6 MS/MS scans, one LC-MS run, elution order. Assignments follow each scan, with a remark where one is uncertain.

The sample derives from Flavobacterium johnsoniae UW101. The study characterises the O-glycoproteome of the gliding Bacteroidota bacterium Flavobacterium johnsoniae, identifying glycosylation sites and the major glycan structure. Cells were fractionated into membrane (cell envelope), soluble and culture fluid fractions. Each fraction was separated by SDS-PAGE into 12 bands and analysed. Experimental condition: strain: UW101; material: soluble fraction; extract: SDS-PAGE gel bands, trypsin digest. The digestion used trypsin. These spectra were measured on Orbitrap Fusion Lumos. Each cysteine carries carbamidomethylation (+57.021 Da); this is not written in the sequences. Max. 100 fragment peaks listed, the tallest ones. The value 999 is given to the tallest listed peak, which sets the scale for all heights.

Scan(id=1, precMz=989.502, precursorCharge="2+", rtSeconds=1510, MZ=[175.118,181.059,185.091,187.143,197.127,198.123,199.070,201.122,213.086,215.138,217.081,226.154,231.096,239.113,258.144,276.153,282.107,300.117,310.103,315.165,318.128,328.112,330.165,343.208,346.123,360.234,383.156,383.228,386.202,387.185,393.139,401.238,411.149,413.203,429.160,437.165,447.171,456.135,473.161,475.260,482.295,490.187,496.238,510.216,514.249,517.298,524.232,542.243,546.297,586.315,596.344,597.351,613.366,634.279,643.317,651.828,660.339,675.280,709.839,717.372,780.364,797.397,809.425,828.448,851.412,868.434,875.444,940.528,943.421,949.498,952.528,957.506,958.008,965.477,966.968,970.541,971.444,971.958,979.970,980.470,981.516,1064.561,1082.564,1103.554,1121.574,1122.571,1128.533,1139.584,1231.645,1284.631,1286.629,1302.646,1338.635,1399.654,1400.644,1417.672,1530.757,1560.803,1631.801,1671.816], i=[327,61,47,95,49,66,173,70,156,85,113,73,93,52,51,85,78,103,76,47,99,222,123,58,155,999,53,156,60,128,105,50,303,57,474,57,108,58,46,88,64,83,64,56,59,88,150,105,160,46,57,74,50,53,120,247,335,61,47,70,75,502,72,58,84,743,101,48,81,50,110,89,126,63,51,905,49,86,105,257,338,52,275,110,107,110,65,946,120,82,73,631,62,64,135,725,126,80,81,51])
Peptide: M(+15.99)K(+14.02)QSEIKDLSAAELQEK - less likely or M(+15.99)KQSE(+14.02)IKDLSAAELQEK - less likely
Fragment matches (top candidate):
y2 +EK: 276.153
y4 +LQ: 517.298
y6 +AE: 717.372
y8 +SA: 875.444
y10 +DL: 1103.554
y11 +K: 1231.645
y14 +SEI: 1560.803
b5: 634.279
y2-H2O: 258.144
y3-H2O: 386.202
y3-NH3: 387.185
y15-NH3: 1671.816
b2-CH4SO: 226.154
p-CH4SO^2+: 957.506
p-CH4SO^2+ M+1: 958.008

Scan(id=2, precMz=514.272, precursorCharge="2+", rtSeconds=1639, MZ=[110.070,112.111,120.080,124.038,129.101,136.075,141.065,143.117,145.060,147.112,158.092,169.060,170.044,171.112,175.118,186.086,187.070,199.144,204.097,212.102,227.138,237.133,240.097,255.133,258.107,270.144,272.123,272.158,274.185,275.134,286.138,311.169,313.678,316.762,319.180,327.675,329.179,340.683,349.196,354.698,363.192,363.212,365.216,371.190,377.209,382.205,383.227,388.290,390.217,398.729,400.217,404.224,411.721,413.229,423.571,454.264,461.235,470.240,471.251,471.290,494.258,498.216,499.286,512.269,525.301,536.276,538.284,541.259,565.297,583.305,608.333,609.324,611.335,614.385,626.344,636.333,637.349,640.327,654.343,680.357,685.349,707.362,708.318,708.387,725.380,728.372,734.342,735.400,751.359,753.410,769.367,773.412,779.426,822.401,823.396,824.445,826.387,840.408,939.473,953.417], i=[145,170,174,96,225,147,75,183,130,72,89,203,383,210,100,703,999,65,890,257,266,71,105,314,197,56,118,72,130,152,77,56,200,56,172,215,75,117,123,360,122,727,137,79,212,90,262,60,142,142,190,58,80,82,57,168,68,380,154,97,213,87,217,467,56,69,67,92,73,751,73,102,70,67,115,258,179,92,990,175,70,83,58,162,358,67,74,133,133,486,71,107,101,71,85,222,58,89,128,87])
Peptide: (+26.02)-IDKEAAVANA - highly likely
Fragment matches:
y2 +NA: 204.097
y3 +A: 275.134
y8: 773.412
b2 +(+26.02)-ID: 255.133
b3 +K: 383.227
b4 +E: 512.269
b5 +A: 583.305
b6 +A: 654.343
b6^2+: 327.675
b7 +V: 753.410
b7^2+: 377.209
b8 +A: 824.445
y2-H2O: 186.086
y2-NH3: 187.070
y3-NH3: 258.107
b3-H2O: 365.216
b4-H2O: 494.258
b5-H2O: 565.297
b6-H2O: 636.333
b7-H2O: 735.400
b9-NH3^2+: 461.235
a1: 112.111
a2: 227.138
a6: 626.344
AV-CO internal: 143.117
AV internal: 171.112
EAA internal: 272.123
KEA-H2O internal: 311.169
KEA internal: 329.179
EAAV internal: 371.190
KEAA internal: 400.217

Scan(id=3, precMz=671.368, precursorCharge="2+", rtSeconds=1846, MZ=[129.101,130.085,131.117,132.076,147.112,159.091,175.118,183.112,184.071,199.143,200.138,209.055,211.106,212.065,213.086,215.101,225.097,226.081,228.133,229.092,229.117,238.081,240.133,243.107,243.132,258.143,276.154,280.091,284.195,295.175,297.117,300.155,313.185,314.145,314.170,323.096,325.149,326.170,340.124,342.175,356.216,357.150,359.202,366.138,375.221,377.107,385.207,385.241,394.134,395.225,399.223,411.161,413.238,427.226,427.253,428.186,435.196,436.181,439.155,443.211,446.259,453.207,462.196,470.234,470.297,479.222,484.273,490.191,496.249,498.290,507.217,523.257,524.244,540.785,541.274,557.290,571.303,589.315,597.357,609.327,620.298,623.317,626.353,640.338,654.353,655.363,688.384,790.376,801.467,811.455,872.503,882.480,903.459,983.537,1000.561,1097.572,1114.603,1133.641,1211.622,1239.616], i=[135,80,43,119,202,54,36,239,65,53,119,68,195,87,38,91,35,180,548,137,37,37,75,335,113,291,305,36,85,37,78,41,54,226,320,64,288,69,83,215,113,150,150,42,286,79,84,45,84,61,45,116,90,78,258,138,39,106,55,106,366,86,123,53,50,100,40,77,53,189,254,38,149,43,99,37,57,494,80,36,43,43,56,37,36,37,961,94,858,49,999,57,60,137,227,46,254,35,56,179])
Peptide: LNNQAIVE(+14.02)AVEK - highly likely
Fragment matches:
y1 +K: 147.112
y2 +E: 276.154
y3 +V: 375.221
y4 +A: 446.259
y5 +E(+14.02): 589.315
y6 +V: 688.384
y7 +I: 801.467
y8 +A: 872.503
y9 +Q: 1000.561
y10 +N: 1114.603
b2 +LN: 228.133
b3 +N: 342.175
b4 +Q: 470.234
b5 +A: 541.274
b6 +I: 654.353
y1-H2O: 129.101
y1-NH3: 130.085
y2-H2O: 258.143
y5-H2O: 571.303
y9-NH3: 983.537
y10-NH3: 1097.572
y11-NH3: 1211.622
b2-NH3: 211.106
b3-NH3: 325.149
b4-NH3: 453.207
b5-H2O: 523.257
b5-NH3: 524.244
a2: 200.138
E(+14.02)A internal: 215.101
NN internal: 229.092
VE internal: 229.117
NQ internal: 243.107
VE(+14.02) internal: 243.132
AIV internal: 284.195
AVE internal: 300.155
QAI internal: 313.185
NQA internal: 314.145
VE(+14.02)A internal: 314.170
IVE(+14.02) internal: 356.216
NNQ internal: 357.150
VE(+14.02)AV internal: 413.238
NQAI internal: 427.226
AIVE(+14.02) internal: 427.253
NNQA internal: 428.186
E(+14.02)AVE internal: 443.211

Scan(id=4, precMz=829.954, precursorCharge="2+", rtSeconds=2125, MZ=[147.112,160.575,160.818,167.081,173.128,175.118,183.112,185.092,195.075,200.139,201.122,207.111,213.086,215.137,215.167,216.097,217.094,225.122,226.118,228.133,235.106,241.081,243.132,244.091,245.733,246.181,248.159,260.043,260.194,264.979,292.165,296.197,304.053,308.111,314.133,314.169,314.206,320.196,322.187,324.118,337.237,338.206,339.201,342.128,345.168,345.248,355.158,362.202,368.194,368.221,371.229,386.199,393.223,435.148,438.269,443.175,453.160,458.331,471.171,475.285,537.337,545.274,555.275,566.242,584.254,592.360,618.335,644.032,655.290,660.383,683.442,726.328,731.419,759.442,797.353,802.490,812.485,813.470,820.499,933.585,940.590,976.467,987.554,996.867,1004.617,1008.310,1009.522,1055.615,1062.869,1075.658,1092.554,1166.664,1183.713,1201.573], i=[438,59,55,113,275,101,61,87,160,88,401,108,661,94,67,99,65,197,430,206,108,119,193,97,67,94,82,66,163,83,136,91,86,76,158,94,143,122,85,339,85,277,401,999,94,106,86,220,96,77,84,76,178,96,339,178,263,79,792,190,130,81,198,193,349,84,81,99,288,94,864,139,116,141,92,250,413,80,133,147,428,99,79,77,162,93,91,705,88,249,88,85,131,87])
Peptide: (+26.02)-EGEELAALHPQIVVK - highly likely
Fragment matches:
y1 +K: 147.112
y2 +V: 246.181
y3 +V: 345.248
y4 +I: 458.331
y6 +PQ: 683.442
y7 +H: 820.499
y8 +L: 933.585
y9 +A: 1004.617
y10 +A: 1075.658
b2 +(+26.02)-EG: 213.086
b3 +E: 342.128
b4 +E: 471.171
b5 +L: 584.254
b6 +A: 655.290
b7 +A: 726.328
b9 +LH: 976.467
b11 +PQ: 1201.573
b2-H2O: 195.075
b3-H2O: 324.118
b4-H2O: 453.160
b5-H2O: 566.242
a2: 185.092
a3: 314.133
a4: 443.175
ELA internal: 314.169
ALH internal: 322.187
PQI internal: 339.201
AALH internal: 393.223
PQIV internal: 438.269
PQIVV internal: 537.337

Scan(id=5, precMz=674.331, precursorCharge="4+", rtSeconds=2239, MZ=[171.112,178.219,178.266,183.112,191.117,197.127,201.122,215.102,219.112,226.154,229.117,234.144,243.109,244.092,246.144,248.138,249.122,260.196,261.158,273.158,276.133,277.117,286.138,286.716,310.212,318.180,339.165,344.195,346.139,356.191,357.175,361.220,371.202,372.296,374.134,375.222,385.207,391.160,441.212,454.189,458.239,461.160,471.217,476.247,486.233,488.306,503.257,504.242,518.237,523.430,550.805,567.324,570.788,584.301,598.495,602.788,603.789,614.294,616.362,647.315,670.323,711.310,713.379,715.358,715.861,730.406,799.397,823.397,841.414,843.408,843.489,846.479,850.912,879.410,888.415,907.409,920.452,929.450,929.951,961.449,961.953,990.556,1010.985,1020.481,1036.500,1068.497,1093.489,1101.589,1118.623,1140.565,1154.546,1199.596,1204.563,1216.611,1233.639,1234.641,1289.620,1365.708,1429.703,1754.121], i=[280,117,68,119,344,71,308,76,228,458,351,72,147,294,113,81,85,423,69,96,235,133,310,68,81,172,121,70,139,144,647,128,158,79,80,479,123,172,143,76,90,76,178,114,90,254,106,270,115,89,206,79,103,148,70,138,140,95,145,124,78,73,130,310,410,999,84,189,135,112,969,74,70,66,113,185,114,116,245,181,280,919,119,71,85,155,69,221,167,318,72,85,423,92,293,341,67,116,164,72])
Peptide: VAFAGLDVFESEPKPEM(+15.99)AILM(+31.99)HSK - about even
Fragment matches:
y2 +SK: 234.144
y3 +H: 371.202
y5 +LM(+31.99): 647.315
y10: 1204.563
y10^2+: 602.788
y12 +PK: 1429.703
y12^2+: 715.358
y14^2+ +SE: 823.397
y16^2+ +FE: 961.449
y17^2+ +V: 1010.985
y18^2+ +D: 1068.497
b2 +VA: 171.112
b3 +F: 318.180
y10-CH4SO: 1140.565
y10-CH4SO^2+: 570.788
y12-CH4SO: 1365.708
y15-NH3^2+: 879.410
y16-CH4SO^2+: 929.450
y18-CH4SO^2+: 1036.500
y12^2+ M+1: 715.861
y16-CH4SO^2+ M+1: 929.951
y16^2+ M+1: 961.953

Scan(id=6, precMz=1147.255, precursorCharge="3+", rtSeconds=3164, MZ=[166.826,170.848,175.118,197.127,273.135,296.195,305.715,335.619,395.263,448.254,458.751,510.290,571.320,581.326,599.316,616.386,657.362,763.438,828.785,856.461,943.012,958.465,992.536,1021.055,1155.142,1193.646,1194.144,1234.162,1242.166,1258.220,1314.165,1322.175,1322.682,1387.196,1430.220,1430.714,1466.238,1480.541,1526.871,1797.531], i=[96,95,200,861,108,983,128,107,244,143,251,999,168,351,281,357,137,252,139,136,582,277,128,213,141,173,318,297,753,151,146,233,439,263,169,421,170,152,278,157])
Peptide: (+26.02)-LGVVDASECPPTFGVPFDLVNGIIAGGDTAIRR - highly likely
Fragment matches:
y1 +R: 175.118
y5: 616.386
y9^2+: 458.751
y13^2+: 657.362
y15^2+ +LV: 763.438
y18^2+ +PFD: 943.012
y20^2+ +GV: 1021.055
y23^2+ +PTF: 1193.646
y24^2+ +P: 1242.166
y25^2+ +C: 1322.175
y27^2+ +SE: 1430.220
b2 +(+26.02)-LG: 197.127
b3 +V: 296.195
b4 +V: 395.263
b5 +D: 510.290
b6 +A: 581.326
PPTFGV internal: 599.316
y23^2+ M+1: 1194.144
y25^2+ M+1: 1322.682
y27^2+ M+1: 1430.714